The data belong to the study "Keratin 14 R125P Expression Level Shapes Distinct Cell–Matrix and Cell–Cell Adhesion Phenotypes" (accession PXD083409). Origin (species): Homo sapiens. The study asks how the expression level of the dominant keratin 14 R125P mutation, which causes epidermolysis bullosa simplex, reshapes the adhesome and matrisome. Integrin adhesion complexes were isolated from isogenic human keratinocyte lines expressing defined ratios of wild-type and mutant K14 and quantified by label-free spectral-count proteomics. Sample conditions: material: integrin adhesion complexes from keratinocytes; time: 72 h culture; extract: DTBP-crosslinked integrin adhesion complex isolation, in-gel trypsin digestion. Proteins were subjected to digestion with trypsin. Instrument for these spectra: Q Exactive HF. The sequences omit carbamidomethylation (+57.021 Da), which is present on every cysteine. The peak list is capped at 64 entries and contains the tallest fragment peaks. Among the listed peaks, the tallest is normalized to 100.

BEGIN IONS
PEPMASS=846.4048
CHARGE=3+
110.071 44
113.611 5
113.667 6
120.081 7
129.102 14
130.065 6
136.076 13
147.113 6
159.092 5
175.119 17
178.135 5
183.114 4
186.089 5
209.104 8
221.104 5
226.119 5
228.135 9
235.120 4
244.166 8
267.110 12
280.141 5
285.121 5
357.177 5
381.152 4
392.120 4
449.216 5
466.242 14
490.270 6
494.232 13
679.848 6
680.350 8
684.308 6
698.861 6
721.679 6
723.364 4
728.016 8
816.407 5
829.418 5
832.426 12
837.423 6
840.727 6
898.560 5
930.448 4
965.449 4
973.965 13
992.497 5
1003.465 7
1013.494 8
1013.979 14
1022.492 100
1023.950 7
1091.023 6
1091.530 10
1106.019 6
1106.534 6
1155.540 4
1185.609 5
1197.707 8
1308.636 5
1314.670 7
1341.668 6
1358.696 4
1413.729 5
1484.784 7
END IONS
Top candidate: LNEHPSNNWSPQLSYFEYRR
Confidence: 0.90
Competing matches: none
Modifications: none
Molecular formula: C114H161N33O34
Precursor error: +1.7 ppm
Share of listed intensity explained: 64%
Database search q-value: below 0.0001
Protein: Laminin subunit gamma-2 (LAMC2, Q13753)
Taxon: Homo sapiens
Residues whose order the peaks leave open: L1-N2, P11-R19
Interpreted peaks: Imm-H (110.07), Imm-F (120.08), Imm-Y (136.08), Imm-W (159.09), y1 (175.12), internal PQ (226.12), b2 (228.14), internal HP (235.12), internal EH (267.11), b3 (357.18), internal NEH (381.15), internal EYR (449.22), a4 (466.24), b4 (494.23), y10²⁺ (679.85), y10²⁺ 13C (680.35), y11²⁺ (723.36), y12²⁺ (816.41), parent-NH3³⁺ (840.73), y14²⁺ (930.45), y15-NH3²⁺ (965.45), y15²⁺ (973.97), y7-NH3 (1003.47), y16-H2O²⁺ (1013.49), y16-NH3²⁺ (1013.98), y16²⁺ (1022.49), y17²⁺ (1091.02), y17²⁺ 13C (1091.53), y18²⁺ (1155.54), y10-NH3 (1341.67), y10 (1358.70)